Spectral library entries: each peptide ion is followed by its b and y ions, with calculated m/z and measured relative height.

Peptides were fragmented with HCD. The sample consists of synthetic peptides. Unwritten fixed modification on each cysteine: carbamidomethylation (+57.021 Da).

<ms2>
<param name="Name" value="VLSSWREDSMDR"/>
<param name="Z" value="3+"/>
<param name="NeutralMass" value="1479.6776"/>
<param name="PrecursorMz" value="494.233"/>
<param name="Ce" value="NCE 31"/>
<mz_values>175.119 213.160 454.698 508.218 547.738 591.254 634.770 691.312 752.288</mz_values>
<intensity_values>174 77 11 57 23 78 1000 273 11</intensity_values>
<ann>"y1" "b2" "y7++" "y4" "y8++" "y9++" "y10++" "y11++" "y6"</ann>
</ms2>

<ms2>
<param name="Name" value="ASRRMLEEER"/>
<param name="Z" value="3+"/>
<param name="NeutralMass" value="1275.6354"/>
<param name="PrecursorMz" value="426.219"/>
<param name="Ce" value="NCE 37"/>
<mz_values>158.092 159.076 175.119 236.143 301.663 304.162 358.205 422.727 433.204 481.740 487.248 551.769 562.247 602.319 675.331 806.371</mz_values>
<intensity_values>219 42 1000 238 87 719 108 346 381 109 263 149 469 39 236 159</intensity_values>
<ann>"b3++" "b2" "y1" "b4++" "b5++" "y2" "b6++" "b7++" "y3" "y7++" "b8++" "b9++" "y4" "b5" "y5" "y6"</ann>
</ms2>

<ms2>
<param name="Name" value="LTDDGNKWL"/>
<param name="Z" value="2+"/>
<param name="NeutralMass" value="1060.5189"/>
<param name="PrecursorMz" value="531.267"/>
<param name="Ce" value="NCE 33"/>
<mz_values>132.102 215.139 318.181 330.166 445.193 446.276 560.319 616.257 617.341 732.367 744.352 847.394 930.432 948.442</mz_values>
<intensity_values>500 914 277 50 84 364 66 94 281 466 138 1000 337 778</intensity_values>
<ann>"y1" "b2" "y2" "b3" "b4" "y3" "y4" "b6" "y5" "y6" "b7" "y7" "b8" "y8"</ann>
</ms2>

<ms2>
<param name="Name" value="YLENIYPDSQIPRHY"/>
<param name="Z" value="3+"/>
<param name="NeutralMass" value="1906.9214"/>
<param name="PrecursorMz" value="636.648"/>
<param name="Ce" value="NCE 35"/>
<mz_values>182.081 277.155 286.651 319.140 406.197 450.738 508.251 520.240 556.778 572.294 633.324 638.309 685.378 813.437 816.394 900.469 1015.496 1112.548 1275.612</mz_values>
<intensity_values>458 414 37 118 93 92 82 108 577 1000 64 272 185 104 39 339 163 915 139</intensity_values>
<ann>"y1" "b2" "y4++" "y2" "b3" "y7++" "y8++" "b4" "y9++" "y4" "b5" "y10++" "y5" "y6" "y13++" "y7" "y8" "y9" "y10"</ann>
</ms2>

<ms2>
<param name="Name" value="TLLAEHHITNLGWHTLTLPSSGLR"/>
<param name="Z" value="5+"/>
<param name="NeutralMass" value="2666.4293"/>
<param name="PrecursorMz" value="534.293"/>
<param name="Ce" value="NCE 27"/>
<mz_values>175.119 215.139 216.632 308.674 328.223 345.224 401.714 432.257 472.282 508.780 513.288 519.289 541.951 565.801 575.634 613.328 616.341 647.011 665.362 684.706 743.894 775.078 802.421 812.423 862.947 919.489 970.013</mz_values>
<intensity_values>69 778 73 1000 97 233 36 516 35 32 41 686 75 55 177 120 598 442 77 62 45 61 37 176 210 127 127</intensity_values>
<ann>"y1" "b2" "y4++" "y6++" "b3" "y3" "b7++" "y4" "y9++" "b9++" "y14+++" "y5" "b14+++" "b10++" "b15+++" "b16+++" "y6" "b17+++" "b6" "b18+++" "b13++" "b21+++" "b7" "b14++" "b15++" "b16++" "b17++"</ann>
</ms2>

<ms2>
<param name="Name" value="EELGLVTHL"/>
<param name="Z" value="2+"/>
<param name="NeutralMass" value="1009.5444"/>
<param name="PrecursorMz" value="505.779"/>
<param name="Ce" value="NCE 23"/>
<mz_values>132.102 259.092 269.161 291.684 320.195 370.208 372.177 376.737 429.198 440.232 441.258 469.277 542.282 582.361 639.382 641.350 752.466 881.509</mz_values>
<intensity_values>21 399 143 16 16 362 63 349 25 6 11 994 26 241 1000 10 508 20</intensity_values>
<ann>"y1" "b2" "y2" "y5++" "y6++" "y3" "b3" "y7++" "b4" "b8++" "y8++" "y4" "b5" "y5" "y6" "b6" "y7" "y8"</ann>
</ms2>

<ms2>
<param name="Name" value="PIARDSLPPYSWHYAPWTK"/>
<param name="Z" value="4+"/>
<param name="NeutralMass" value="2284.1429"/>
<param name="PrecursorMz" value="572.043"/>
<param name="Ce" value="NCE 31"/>
<mz_values>147.113 211.144 248.160 277.158 282.181 320.674 377.216 425.743 451.730 474.269 479.231 507.593 511.582 531.293 544.769 555.801 588.285 599.317 602.330 640.341 669.817 692.343 692.356 718.343 730.037 753.425 765.393 766.870 877.936 902.452 1088.531 1175.563</mz_values>
<intensity_values>259 193 254 111 27 369 316 233 170 41 32 40 787 362 41 42 69 59 207 438 100 374 374 688 272 1000 292 702 87 142 41 38</intensity_values>
<ann>"y1" "b2" "y2" "b5++" "b3" "b6++" "b7++" "b8++" "y7++" "b9++" "y11+++" "b13+++" "y12+++" "y4" "y8++" "b10++" "y9++" "b11++" "y5" "b6" "y10++" "y17+++" "b12++" "y11++" "y18+++" "b7" "y6" "y12++" "b15++" "y7" "y8" "y9"</ann>
</ms2>

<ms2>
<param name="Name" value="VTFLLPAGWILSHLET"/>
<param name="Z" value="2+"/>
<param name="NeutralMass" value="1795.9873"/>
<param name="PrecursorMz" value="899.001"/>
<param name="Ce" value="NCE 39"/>
<mz_values>201.123 348.192 461.276 499.251 574.360 586.283 612.325 699.367 725.409 812.451 998.531 1055.552 1126.589 1223.642 1336.726</mz_values>
<intensity_values>1000 886 278 443 22 225 123 120 157 50 15 51 31 168 17</intensity_values>
<ann>"b2" "b3" "b4" "y4" "b5" "y5" "y11++" "y6" "y13++" "y7" "y8" "y9" "y10" "y11" "y12"</ann>
</ms2>

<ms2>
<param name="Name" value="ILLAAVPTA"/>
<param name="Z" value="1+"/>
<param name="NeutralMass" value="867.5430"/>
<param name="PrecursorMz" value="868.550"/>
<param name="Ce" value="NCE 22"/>
<mz_values>191.103 227.175 288.155 340.259 387.224 411.297 458.261 482.334 529.298 581.402 642.382 678.455 779.503</mz_values>
<intensity_values>1 4 87 10 45 18 10 221 7 1000 9 13 10</intensity_values>
<ann>"y2" "b2" "y3" "b3" "y4" "b4" "y5" "b5" "y6" "b6" "y7" "b7" "b8"</ann>
</ms2>

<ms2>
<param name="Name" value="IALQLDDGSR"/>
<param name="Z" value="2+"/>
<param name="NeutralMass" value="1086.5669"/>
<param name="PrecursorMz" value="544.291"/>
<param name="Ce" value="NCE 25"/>
<mz_values>175.119 185.128 262.151 298.213 319.172 331.659 395.688 426.271 434.199 452.230 487.749 539.355 549.226 654.382 662.310 769.409 790.369 826.430 903.453 974.490</mz_values>
<intensity_values>17 703 13 206 117 3 133 238 121 801 86 79 542 21 1000 13 714 4 550 291</intensity_values>
<ann>"y1" "b2" "y2" "b3" "y3" "y6++" "y7++" "b4" "y4" "y8++" "y9++" "b5" "y5" "b6" "y6" "b7" "y7" "b8" "y8" "y9"</ann>
</ms2>